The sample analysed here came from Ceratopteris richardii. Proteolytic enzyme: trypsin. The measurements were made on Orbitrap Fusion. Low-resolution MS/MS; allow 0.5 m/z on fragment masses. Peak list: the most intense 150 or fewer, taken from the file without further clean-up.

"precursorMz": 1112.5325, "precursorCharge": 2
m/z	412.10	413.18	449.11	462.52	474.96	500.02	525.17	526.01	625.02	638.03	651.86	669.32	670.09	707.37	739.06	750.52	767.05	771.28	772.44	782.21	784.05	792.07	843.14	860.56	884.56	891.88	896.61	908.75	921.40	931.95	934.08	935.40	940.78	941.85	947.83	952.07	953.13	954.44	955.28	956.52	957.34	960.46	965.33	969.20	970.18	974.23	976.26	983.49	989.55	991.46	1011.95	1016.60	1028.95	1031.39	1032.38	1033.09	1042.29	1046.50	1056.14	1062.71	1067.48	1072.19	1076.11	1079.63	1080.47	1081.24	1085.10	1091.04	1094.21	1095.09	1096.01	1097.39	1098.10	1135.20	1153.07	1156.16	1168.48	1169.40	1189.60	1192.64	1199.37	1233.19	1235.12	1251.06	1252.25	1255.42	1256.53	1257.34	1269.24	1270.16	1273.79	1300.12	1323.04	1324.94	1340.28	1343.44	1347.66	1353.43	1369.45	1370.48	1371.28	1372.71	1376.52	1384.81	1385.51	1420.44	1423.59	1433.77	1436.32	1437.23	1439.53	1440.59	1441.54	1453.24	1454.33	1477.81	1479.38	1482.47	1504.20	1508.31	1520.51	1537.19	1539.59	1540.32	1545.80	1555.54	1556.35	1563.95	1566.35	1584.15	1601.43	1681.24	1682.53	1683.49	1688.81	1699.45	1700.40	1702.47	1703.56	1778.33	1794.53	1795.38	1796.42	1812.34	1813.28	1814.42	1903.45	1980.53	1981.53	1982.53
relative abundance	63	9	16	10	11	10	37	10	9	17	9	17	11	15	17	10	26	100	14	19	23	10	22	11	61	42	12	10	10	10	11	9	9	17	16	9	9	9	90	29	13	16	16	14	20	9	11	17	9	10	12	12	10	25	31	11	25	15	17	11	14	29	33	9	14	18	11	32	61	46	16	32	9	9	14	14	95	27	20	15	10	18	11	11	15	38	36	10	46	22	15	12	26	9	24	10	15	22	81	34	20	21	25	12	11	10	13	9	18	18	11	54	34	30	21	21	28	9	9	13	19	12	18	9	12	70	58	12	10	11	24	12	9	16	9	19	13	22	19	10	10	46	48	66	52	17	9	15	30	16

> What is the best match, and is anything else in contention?
YEDNFDANSNVAIM(ox)VLPAPK, near certain

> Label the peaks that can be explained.
  412.10 y4+
  413.18 y4+ isotope
  525.17 y5+
  526.01 y5+ isotope
  767.05 b6-NH3+
  771.28 y7+
  772.44 y7+ isotope
  784.05 b6+
  884.56 y8+
  952.07 b8-NH3+
  955.28 y9+
  969.20 b8+
  1056.14 b9+
  1168.48 y11+
  1169.40 y11+ isotope
  1252.25 b11-NH3+
  1255.42 y12+
  1256.53 y12+ isotope
  1269.24 b11+
  1270.16 b11+ isotope
  1340.28 b12+
  1369.45 y13+
  1370.48 y13+ isotope
  1436.32 b13-NH3+
  1437.23 b13-NH3+ isotope
  1440.59 y14+
  1441.54 y14+ isotope
  1555.54 y15+
  1556.35 y15+ isotope
  1682.53 b15-NH3+
  1699.45 b15+
  1700.40 b15+ isotope
  1794.53 b16-H2O+

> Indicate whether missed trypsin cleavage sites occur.
It has none.

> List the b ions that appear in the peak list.
b6, b8, b9, b11, b12 and b15.

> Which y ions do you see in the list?
y4, y5, y7, y8, y9, y11, y12, y13, y14 and y15.